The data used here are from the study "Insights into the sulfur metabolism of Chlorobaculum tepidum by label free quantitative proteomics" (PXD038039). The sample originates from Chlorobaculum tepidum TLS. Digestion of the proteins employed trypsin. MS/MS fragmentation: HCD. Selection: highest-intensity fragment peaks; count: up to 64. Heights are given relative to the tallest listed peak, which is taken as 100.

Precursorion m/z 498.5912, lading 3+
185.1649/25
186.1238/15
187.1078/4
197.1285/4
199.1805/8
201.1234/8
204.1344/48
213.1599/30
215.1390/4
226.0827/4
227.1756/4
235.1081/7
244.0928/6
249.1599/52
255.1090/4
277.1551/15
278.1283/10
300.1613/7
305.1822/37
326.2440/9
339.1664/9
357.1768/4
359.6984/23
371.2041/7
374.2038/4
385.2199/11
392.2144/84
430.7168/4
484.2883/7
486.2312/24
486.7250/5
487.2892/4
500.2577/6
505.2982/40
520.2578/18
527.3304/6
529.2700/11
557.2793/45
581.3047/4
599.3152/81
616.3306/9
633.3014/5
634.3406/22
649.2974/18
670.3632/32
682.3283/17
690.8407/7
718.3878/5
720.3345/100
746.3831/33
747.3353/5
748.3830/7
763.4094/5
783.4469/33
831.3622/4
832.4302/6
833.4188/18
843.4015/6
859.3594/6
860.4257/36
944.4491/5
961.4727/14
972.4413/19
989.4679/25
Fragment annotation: 392.2144 [y4+], 599.3152 [b5+], 204.1344 [y2+], 505.2982 [y5+], 305.1822 [y3+], 860.4257 [b7+], 746.3831 [b6+], 989.4679 [b8+], 486.2312 [b8-H2O++], 634.3406 [y6+], 972.4413 [b8-NH3+], 682.3283 [y12-NH3++], 186.1238 [y2-H2O+], 961.4727 [a8+], 385.2199 [b3+], 616.3306 [y6-H2O+], 339.1664 [int. NEL-H2O], 201.1234 [a2+], 748.3830 [y7+], 371.2041 [int. DRV], 300.1613 [b5++], 690.8407 [y12++], 484.2883 [b4+], 843.4015 [b7-NH3+], 244.0928 [int. NE], 832.4302 [a7+], 718.3878 [a6+], 486.7250 [b8-NH3++], 357.1768 [int. NEL], 581.3047 [b5-H2O+], 187.1078 [y2-NH3+], 430.7168 [b7++], 374.2038 [y4-H2O+], 226.0827 [int. NE-H2O], 487.2892 [y5-H2O+]
Best candidate: LDRVDFNELSTGK
Reliability: 0.99
Calculated monoisotopic mass: 1492.7522 Da; Cleavages seen: 10 of 12; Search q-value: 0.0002; Source protein: D-alanyl-D-alanine carboxypeptidase (dacA, Q8KCZ2); Position in protein: 204-216; Species: Chlorobaculum tepidum
Likely also present: VIILGGGPNR/2 at m/z 498.30, with 213.1599 [b2+], 326.2440 [b3+], 500.2577 [y5+], 557.2793 [y6+], 670.3632 [y7+], 783.4469 [y8+]